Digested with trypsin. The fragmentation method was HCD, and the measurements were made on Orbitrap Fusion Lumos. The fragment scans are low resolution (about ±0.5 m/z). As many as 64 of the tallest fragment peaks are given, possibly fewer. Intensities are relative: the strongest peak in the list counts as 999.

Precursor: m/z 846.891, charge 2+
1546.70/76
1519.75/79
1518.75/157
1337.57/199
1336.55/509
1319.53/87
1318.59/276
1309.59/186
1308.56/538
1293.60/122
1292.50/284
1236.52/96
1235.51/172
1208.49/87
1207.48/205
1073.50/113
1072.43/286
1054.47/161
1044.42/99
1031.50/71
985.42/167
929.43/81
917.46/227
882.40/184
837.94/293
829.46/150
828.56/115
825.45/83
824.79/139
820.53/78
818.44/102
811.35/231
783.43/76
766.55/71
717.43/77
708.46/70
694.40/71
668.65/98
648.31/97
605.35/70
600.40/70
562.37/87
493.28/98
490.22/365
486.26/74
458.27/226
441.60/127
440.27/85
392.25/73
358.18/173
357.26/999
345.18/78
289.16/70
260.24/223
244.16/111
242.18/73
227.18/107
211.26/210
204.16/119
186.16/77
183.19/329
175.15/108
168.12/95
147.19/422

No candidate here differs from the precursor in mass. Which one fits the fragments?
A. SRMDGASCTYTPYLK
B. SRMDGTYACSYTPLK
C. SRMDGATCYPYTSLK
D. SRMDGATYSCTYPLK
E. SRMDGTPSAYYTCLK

The peptide is SRMDGTYACSYTPLK (B). Compare the matched b and y ions: 8 for A, 20 for B, 10 for C, 14 for D and 8 for E.

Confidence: very strong
Fragment assignments:
147.19 y1+
227.18 b2-NH3+
242.18 y2-H2O+
244.16 b2+
260.24 y2+
357.26 y3+
440.27 y4-H2O+
458.27 y4+
490.22 b4+
493.28 b9++
648.31 b6+
708.46 y6+
717.43 b13++
783.43 a7+
811.35 b7+ or y7+
837.94 precursor-H2O++
882.40 y8+ or b8+
985.42 b9+
1044.42 a10+
1054.47 b10-H2O+
1072.43 b10+
1073.50 b10+ isotope
1207.48 a11+
1235.51 b11+
1236.52 b11+ isotope
1308.56 a12+
1318.59 y12+
1336.55 b12+
1337.57 b12+ isotope
1546.70 b14+